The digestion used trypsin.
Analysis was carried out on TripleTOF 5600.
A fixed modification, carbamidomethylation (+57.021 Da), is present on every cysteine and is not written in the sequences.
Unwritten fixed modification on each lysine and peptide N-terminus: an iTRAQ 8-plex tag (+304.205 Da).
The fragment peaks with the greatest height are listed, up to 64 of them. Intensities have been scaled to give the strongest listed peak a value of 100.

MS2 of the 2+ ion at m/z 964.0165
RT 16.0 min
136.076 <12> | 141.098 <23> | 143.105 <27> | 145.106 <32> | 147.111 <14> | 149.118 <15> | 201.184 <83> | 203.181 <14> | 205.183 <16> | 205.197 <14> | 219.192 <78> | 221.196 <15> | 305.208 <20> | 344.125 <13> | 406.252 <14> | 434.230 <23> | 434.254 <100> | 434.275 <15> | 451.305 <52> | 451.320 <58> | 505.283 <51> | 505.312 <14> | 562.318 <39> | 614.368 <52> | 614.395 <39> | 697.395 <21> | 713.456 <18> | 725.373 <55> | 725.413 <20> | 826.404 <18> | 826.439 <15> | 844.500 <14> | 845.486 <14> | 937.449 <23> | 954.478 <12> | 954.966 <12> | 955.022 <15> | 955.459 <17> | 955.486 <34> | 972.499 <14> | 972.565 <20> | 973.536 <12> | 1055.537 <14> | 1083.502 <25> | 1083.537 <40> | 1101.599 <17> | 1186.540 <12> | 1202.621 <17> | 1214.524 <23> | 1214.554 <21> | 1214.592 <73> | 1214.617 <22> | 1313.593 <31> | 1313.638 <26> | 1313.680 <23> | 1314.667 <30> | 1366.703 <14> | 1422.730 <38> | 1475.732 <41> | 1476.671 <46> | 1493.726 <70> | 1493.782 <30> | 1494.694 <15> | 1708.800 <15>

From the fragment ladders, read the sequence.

Converting the precursor at m/z 964.0165 (2+) to neutral mass gives 1926.018 Da.

With water plus a proton (19.018) as the starting point, the y ladder from the C-terminus reads:
y1 451.320: +432.302 = K(+304.21)
y3 713.456: +262.136 = possibly V + Y
y4 844.500: +131.044 = M
y5 972.565: +128.065 = Q
y6 1101.599: +129.034 = E
y 1422.730: +321.131 = a gap that this step does not resolve
y 1493.782: +71.052 = A
Gap between the last y ion and the whole peptide (MH+): 433.24 = E with the terminal +304.21

b ladder, starting at 1.007 for a proton, read from the N-terminus:
b1 434.254: +433.247 = E with the terminal +304.21
b2 505.283: +71.029 = A
b3 562.318: +57.035 = G
b4 725.373: +163.055 = Y
b5 826.439: +101.066 = T
b7 1083.537: +257.098 = possibly A + W, or C(+57.02) + P, or E + Q
b9 1313.638: +230.101 = possibly E + T, or M + V
Remaining mass between the last b ion and MH+ - H2O: 595.38 = possibly K(+304.21) + Y

The complement of y 713.456 lies 99.06 from b 1313.638: V
The complement of y 451.320 lies 163.07 from b 1313.638: Y

The matched peptide reads EAGYTEQMVYK and has a calculated mass of 1926.002 Da.

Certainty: near certain, 99%
Peaks accounted for:
  136.076 immonium Y
  406.252 a1
  434.254 b1
  451.320 y1
  505.283 b2
  562.318 b3
  713.456 y3
  725.373 b4
  826.439 b5
  844.500 y4
  937.449 b6-18
  955.459 b6
  955.486 parent-17^2+
  972.565 y5
  1055.537 a7
  1083.537 b7
  1101.599 y6
  1202.621 y7
  1214.554 b8
  1313.638 b9
  1422.730 y9
  1475.732 y10-18
  1476.671 b10
  1493.782 y10